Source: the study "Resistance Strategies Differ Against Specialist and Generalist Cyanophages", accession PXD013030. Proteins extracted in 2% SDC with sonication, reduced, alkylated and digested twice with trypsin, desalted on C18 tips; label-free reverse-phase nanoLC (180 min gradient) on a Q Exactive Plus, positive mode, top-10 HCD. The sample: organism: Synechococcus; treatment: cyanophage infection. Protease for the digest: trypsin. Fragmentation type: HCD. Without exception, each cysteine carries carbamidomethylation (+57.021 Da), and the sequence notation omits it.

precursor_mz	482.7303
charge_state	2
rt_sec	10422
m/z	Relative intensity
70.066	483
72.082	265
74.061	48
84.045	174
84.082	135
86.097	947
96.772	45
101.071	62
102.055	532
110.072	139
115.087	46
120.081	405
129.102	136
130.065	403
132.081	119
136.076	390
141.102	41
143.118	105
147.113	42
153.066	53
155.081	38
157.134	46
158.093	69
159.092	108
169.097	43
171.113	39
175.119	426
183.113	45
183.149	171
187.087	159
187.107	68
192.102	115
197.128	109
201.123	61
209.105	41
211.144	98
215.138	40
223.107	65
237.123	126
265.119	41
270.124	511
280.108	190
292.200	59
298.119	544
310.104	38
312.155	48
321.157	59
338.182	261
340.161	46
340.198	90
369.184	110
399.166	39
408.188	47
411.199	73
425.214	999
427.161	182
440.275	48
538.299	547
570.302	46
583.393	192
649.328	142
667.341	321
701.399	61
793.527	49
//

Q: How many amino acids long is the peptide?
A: 7 residues in total.

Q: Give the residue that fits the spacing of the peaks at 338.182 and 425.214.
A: The spacing of 87.032 matches serine (S), whose residue mass is 87.032.

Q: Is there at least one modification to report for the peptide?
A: Yes, it has cyclisation to pyroglutamate on the N-terminus.

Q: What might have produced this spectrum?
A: [-17.0265]-QWELSYR
Estimated confidence: very high
Also possible: nothing close

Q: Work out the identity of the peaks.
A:
- y1, 175.119
- y2, 338.182
- y3, 425.214
- y4, 538.299
- y5, 667.341
- b2, 298.119
- b3, 427.161
- y1-NH3, 158.093
- y2-NH3, 321.157
- y3-NH3, 408.188
- y5-H2O, 649.328
- b2-H2O, 280.108
- a1, 84.045
- a2, 270.124
- a3, 399.166
- LS-H2O internal, 183.113
- LS internal, 201.123
- imm(L/I), 86.097
- imm(Q), 101.071
- imm(E), 102.055
- imm(Y), 136.076
- imm(W), 159.092